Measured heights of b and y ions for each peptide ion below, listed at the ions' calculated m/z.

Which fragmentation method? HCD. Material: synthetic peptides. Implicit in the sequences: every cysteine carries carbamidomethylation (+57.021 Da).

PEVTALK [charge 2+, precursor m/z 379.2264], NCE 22
147.113 (42) (y1), 227.103 (57) (b2), 260.197 (11) (y2), 326.171 (23) (b3), 331.234 (8) (y3)
427.219 (5) (b4), 432.282 (24) (y4), 498.256 (29) (b5), 531.350 (91) (y5), 611.340 (10) (b6)
660.393 (100) (y6)

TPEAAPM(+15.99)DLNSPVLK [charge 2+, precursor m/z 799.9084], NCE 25
147.113 (4) (y1), 199.108 (9) (b2), 260.197 (5) (y2), 328.150 (11) (b3), 399.187 (23) (b4)
456.318 (8) (y4), 470.225 (55) (b5), 543.350 (4) (y5), 565.300 (28) (y10^2+), 600.818 (6) (y11^2+)
636.337 (1) (y12^2+), 657.393 (4) (y6), 700.858 (3) (y13^2+), 749.385 (19) (y14^2+), 770.477 (5) (y7)
829.340 (3) (b8), 885.504 (3) (y8), 942.424 (2) (b9), 1032.539 (3) (y9), 1056.467 (2) (b10)
1129.592 (100) (y10), 1143.499 (3) (b11), 1200.629 (20) (y11), 1271.666 (10) (y12), 1339.620 (3) (b13)
1400.709 (5) (y13), 1452.704 (2) (b14)

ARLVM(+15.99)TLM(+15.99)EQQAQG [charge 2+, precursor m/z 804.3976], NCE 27
204.098 (83) (y2), 228.146 (12) (b2), 275.135 (55) (y3), 341.230 (8) (b3), 401.236 (36) (b7^2+)
403.194 (21) (y4), 440.298 (57) (b4), 474.754 (17) (b8^2+), 531.252 (8) (y5), 539.275 (23) (b9^2+)
587.333 (44) (b5), 603.305 (45) (b10^2+), 667.334 (88) (b11^2+), 688.381 (22) (b6), 702.852 (100) (b12^2+)
766.882 (12) (b13^2+), 801.465 (70) (b7), 807.330 (5) (y7), 948.501 (51) (b8), 1077.543 (43) (b9)
1205.602 (51) (b10), 1333.660 (43) (b11), 1404.697 (41) (b12)

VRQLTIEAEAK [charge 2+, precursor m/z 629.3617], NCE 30
147.113 (39) (y1), 218.150 (88) (y2), 256.177 (7) (b2), 347.193 (9) (y3), 384.235 (2) (b3)
418.230 (27) (y4), 420.751 (12) (b7^2+), 456.269 (13) (b8^2+), 497.319 (5) (b4), 520.790 (8) (b9^2+)
547.272 (9) (y5), 556.309 (1) (b10^2+), 579.828 (1) (y10^2+), 598.367 (10) (b5), 660.356 (3) (y6)
711.451 (19) (b6), 761.404 (7) (y7), 840.494 (44) (b7), 874.488 (3) (y8), 911.531 (30) (b8)
1002.547 (7) (y9), 1040.573 (100) (b9), 1111.611 (40) (b10)

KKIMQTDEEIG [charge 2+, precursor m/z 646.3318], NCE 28
189.123 (36) (y2), 257.197 (3) (b2), 318.166 (2) (y3), 370.281 (9) (b3), 423.231 (11) (b7^2+)
447.209 (2) (y4), 487.752 (11) (b8^2+), 501.322 (8) (b4), 552.274 (100) (b9^2+), 608.816 (55) (b10^2+)
629.380 (12) (b5), 730.428 (7) (b6), 791.342 (3) (y7), 845.455 (14) (b7), 974.498 (12) (b8)
1103.540 (79) (b9), 1163.561 (2) (y10)

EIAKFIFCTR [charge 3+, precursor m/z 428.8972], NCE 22
175.119 (3) (y1), 218.602 (8) (y3^2+), 243.134 (3) (b2), 276.167 (22) (y2), 292.136 (35) (y4^2+)
348.679 (2) (y5^2+), 422.213 (3) (y6^2+), 436.197 (100) (y3), 486.260 (15) (y7^2+), 521.779 (46) (y8^2+)
578.321 (3) (y9^2+), 583.266 (100) (y4), 589.334 (1) (b5), 696.350 (6) (y5), 702.419 (2) (b6)
843.418 (9) (y6)

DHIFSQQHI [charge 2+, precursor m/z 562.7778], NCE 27
132.102 (2) (y1), 253.093 (100) (b2), 269.161 (24) (y2), 366.177 (51) (b3), 380.193 (4) (y6^2+)
397.219 (3) (y3), 497.230 (24) (b8^2+), 505.264 (15) (y8^2+), 513.246 (6) (b4), 525.278 (4) (y4)
600.278 (5) (b5), 612.310 (18) (y5), 728.336 (4) (b6), 759.378 (70) (y6), 856.395 (15) (b7)
872.462 (50) (y7), 993.454 (2) (b8)